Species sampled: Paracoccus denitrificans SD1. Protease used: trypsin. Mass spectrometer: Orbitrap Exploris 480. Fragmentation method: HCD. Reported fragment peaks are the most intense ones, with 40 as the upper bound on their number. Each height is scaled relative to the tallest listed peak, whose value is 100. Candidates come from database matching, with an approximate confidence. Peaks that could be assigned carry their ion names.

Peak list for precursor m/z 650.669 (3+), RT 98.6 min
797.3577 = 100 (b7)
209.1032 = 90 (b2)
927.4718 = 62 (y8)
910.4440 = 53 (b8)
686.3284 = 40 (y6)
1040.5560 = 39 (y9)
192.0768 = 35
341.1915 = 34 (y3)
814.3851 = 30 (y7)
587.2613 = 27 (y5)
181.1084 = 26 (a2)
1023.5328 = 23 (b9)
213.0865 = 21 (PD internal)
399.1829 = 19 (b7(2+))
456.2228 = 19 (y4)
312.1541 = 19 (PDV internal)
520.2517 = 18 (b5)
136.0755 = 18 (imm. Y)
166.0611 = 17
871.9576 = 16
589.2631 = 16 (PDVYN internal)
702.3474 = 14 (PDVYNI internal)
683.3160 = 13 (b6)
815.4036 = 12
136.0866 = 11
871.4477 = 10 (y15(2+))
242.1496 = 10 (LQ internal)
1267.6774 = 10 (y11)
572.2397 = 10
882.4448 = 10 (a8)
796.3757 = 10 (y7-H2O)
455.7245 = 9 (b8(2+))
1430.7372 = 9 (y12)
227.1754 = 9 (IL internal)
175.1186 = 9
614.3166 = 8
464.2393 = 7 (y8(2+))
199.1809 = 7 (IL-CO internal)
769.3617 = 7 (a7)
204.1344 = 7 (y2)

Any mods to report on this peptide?
Nope.

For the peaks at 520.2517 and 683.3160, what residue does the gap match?
A residue mass of 163.0633, that of tyrosine (Y), matches the observed gap of 163.0643.

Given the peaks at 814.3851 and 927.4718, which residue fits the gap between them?
That is a gap of 113.0867, so it matches leucine or isoleucine (L/I) (residue mass 113.0841).

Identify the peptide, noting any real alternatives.
AHPDVYNILLQVMDHGK (99%)

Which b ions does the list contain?
b2, b5, b6, b7, b8 and b9.

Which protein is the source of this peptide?
ATP-dependent Clp protease, ATP-binding subunit clpA (Pden_3812, A1B8N4), residues 578 to 594.

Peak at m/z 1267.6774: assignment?
The ion y11 gives the peak at m/z 1267.6774; it corresponds to the last 11 residues (NILLQVMDHGK), charge 1+.